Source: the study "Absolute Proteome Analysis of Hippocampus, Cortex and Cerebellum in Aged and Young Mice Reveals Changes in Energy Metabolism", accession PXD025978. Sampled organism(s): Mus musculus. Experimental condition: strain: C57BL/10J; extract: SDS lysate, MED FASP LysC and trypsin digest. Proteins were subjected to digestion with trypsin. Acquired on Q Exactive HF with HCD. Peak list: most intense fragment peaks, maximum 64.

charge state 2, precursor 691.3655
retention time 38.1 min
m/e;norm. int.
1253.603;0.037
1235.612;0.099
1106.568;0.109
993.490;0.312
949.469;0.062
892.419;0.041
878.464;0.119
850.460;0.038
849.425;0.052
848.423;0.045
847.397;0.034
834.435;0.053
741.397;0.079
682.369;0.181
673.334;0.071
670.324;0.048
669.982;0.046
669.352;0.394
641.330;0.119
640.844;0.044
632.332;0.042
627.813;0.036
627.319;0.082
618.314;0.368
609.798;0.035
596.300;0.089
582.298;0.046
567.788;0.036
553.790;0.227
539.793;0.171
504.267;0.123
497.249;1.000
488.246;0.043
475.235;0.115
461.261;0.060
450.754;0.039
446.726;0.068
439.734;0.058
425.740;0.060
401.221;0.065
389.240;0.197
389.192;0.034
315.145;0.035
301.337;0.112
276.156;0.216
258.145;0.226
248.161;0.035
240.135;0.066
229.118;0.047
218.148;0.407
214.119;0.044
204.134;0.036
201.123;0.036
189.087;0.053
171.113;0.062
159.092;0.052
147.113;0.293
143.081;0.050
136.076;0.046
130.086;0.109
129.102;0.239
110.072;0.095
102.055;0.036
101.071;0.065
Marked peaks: [(147.11, "y1 +K"), (276.16, "y2 +E"), (389.24, "y3 +I"), (504.27, "y4 +D"), (641.33, "y5 +H"), (640.84, "y10^2"), (741.40, "b6"), (878.46, "b7 +H"), (439.73, "b7^2"), (993.49, "b8 +D"), (497.25, "b8^2"), (1106.57, "b9 +I"), (553.79, "b9^2"), (1235.61, "b10 +E"), (618.31, "b10^2"), (129.10, "y1-18"), (130.09, "y1-17"), (258.15, "y2-18"), (632.33, "y10-17^2"), (488.25, "b8-18^2"), (609.80, "b10-17^2"), (171.11, "a2"), (682.37, "p-18^2"), (201.12, "internal DI-28"), (229.12, "internal DI"), (102.06, "Imm-E"), (110.07, "Imm-H"), (159.09, "Imm-W")]
Assignment: TPIRSWHDIEK - near certain, 99%
Bond coverage: 6 of 10 | Residues the ladder does not order: P2-W6